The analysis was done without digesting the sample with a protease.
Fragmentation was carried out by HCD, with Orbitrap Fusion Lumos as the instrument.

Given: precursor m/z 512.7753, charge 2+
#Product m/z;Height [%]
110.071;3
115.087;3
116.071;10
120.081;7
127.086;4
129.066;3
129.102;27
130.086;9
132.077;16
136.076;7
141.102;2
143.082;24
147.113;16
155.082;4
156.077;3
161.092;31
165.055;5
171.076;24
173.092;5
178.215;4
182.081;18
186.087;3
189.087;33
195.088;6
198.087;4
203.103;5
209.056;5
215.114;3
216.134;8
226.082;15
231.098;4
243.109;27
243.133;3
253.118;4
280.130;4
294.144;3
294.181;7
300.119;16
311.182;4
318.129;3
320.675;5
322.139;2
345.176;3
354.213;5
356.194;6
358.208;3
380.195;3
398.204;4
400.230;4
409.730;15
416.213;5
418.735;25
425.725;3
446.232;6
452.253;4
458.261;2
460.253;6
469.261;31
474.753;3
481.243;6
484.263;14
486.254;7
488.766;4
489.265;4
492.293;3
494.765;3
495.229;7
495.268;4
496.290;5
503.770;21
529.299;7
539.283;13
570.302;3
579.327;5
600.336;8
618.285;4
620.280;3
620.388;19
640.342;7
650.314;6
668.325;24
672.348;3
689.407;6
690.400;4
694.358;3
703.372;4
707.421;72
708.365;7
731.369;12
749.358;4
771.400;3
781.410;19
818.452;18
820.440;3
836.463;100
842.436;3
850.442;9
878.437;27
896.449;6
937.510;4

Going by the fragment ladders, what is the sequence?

For precursor m/z 512.7753 and charge 2+: neutral mass 1023.536 Da.

y-ion series, C-terminus onward, starting at 19.018 (water plus a proton):
y1 147.113: +128.095 = K
y2 294.181: +147.068 = F
y 620.388: +326.207 = a gap, left open
y 707.421: +87.033 = S
y 836.463: +129.042 = E
y 937.510: +101.047 = T
Subtracting the last y ion from MH+: 87.03 = S

b-ion ladder, read starting at the N-terminus, from a single proton (1.007):
b2 189.087: +188.080 = tentatively G + M, or S + T, order unknown
b3 318.129: +129.042 = E
b 618.285: +300.156 = a gap, left open
b 731.369: +113.084 = L/I
b 878.437: +147.068 = F
Last b -> MH+ - H2O (whole peptide): 128.10 = K

Across the two ladders, b 618.285 to the complement of y 620.388: 213.12 = tentatively G + R, or N + V, order unknown

So far the sequence reads STES[213.12]LFK, with masses in place of the unread parts. Each L may be isoleucine.

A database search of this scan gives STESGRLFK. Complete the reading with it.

Gap 213.12 -> GR (213.123)
Total: 1023.535 Da calculated, 1023.536 Da from the precursor.

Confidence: 99%
Fragment assignments: 147.113 (y1); 294.181 (y2); 620.388 (y5); 707.421 (y6); 354.213 (y6 2+); 836.463 (y7); 418.735 (y7 2+); 937.510 (y8); 469.261 (y8 2+); 189.087 (b2); 318.129 (b3); 618.285 (b6); 731.369 (b7); 878.437 (b8); 129.102 (y1-H2O); 130.086 (y1-NH3); 689.407 (y6-H2O); 690.400 (y6-NH3); 818.452 (y7-H2O); 409.730 (y7-H2O 2+); 460.253 (y8-H2O 2+); 171.076 (b2-H2O); 300.119 (b3-H2O); 161.092 (a2); 703.372 (a7); 850.442 (a8); 503.770 (prec-H2O 2+); 203.103 (int. TE-CO); 231.098 (int. TE); 120.081 (immonium F)
Further peaks fit a co-eluting peptide: NQIESKAAY, charge 2, m/z 512.26; its peaks: 182.081 (y1); 243.109 (b2); 253.118 (y2); 356.194 (b3); 452.253 (y4); 539.283 (y5); 668.325 (y6); 771.400 (b7); 781.410 (y7); 842.436 (b8)